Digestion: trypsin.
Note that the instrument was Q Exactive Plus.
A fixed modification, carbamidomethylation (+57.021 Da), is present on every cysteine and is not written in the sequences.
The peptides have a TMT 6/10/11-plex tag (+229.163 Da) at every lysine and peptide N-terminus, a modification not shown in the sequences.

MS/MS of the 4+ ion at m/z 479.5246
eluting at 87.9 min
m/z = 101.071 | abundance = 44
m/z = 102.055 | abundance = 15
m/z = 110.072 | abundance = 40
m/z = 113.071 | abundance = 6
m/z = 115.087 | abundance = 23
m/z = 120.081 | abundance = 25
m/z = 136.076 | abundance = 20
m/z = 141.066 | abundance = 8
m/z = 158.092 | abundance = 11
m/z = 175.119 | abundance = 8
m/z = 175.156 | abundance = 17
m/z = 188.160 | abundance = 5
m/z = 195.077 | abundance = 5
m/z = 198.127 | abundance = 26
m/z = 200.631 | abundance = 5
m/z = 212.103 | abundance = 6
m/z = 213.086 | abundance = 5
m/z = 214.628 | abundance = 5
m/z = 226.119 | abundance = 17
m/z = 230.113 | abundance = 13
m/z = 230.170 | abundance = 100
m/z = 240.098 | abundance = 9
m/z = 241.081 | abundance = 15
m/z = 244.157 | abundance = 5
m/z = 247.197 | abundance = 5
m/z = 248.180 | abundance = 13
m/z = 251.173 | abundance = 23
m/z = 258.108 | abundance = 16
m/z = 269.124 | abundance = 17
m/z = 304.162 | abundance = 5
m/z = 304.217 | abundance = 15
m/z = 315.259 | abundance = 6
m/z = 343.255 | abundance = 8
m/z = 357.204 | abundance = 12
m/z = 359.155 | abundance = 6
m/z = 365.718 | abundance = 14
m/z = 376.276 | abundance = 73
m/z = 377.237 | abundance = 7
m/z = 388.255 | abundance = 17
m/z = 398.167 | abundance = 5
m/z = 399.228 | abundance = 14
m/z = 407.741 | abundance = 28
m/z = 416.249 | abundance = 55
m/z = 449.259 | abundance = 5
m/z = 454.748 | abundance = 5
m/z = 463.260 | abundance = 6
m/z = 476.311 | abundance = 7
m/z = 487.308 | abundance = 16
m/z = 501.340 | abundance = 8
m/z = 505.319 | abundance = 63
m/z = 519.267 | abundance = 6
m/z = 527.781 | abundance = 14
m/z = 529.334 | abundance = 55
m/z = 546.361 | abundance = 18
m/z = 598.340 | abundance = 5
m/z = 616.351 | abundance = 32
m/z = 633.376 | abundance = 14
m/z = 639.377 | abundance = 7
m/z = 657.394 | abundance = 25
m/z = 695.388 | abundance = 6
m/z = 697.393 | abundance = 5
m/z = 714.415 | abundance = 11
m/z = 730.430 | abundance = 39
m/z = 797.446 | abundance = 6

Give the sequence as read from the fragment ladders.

The uncharged mass of the precursor at m/z 479.5246 (4+) is 1914.069 Da.

The y ladder begins at 19.018 (water plus a proton) and is read from the C-terminus:
y1 376.276: +357.258 = K(+229.16)
y2 505.319: +129.043 = E
y3 633.376: +128.057 = Q
y4 730.430: +97.054 = P
What is left from the last y ion to MH+: 1184.65 = an open gap

With a proton (1.007) as the starting point, the b ladder from the N-terminus reads:
b1 416.249: +415.242 = W with the terminal +229.16
b2 529.334: +113.085 = L/I
b3 657.394: +128.060 = Q
b4 714.415: +57.021 = G

Across the two ladders, b 714.415 to the complement of y 730.430: 471.24 = an open gap

Partial sequence: WLQG[471.24 Da]PQEK. L stands for leucine or isoleucine, which have the same mass.

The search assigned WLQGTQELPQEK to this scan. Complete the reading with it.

TQEL weighs 471.233, for the gap of 471.24.
Its calculated mass is 1914.062 Da, and the precursor gives 1914.069.

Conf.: 99%
Fragment annotation:
376.276	y1
505.319	y2
633.376	y3
730.430	y4
365.718	y4++
416.249	b1
529.334	b2
657.394	b3
714.415	b4
487.308	y2-H2O
244.157	y2-H2O++
616.351	y3-NH3
357.204	y4-NH3++
639.377	b3-H2O
697.393	b4-NH3
797.446	b5-H2O
388.255	a1
501.340	a2
212.103	internal-TQ-H2O
226.119	internal-PQ
230.113	internal-TQ
240.098	internal-QE-H2O
258.108	internal-QE
359.155	internal-TQE
101.071	imm(Q)
102.055	imm(E)
230.170	whole tag